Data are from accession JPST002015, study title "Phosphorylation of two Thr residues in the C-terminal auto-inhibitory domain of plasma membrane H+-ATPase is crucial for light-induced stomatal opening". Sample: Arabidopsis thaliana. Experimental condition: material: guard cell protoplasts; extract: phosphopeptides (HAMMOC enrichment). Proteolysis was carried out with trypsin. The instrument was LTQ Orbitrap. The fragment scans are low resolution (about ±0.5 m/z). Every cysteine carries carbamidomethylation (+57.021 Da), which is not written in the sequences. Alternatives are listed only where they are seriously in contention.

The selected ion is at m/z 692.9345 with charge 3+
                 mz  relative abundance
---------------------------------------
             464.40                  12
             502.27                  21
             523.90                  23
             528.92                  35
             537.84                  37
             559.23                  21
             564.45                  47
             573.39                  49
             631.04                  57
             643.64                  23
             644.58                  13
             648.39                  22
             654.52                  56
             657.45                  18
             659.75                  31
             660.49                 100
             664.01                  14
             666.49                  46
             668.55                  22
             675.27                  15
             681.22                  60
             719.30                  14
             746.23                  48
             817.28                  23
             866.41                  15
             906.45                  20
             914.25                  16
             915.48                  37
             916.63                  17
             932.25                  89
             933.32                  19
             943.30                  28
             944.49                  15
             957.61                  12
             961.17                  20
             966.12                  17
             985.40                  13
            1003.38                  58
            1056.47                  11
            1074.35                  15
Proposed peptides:
#1 ENSRDDDELADASDS(+79.97)ETK [65%]
#2 ENSRDDDELADAS(+79.97)DSETK [25%]
Same sequence; the site is what is uncertain.
Observed mass: 2075.782 Da
Explained peaks for the first candidate:
mz,ion
660.49,precursor-H3PO4+++
932.25,y8+
681.22,y12++
1003.38,y9+
631.04,b11++
573.39,b10++
746.23,y6+
666.49,b12++
915.48,b16++
537.84,b9++
943.30,b8-H2O+
817.28,y7+
559.23,y10++
502.27,y9++
906.45,b16-H2O++
933.32,y8+ isotope
657.45,b12-H2O++
966.12,b17++
914.25,y8-H2O+
866.41,b16-H3PO4++
944.49,b8-H2O+ isotope
1074.35,b9+
719.30,y7-H3PO4+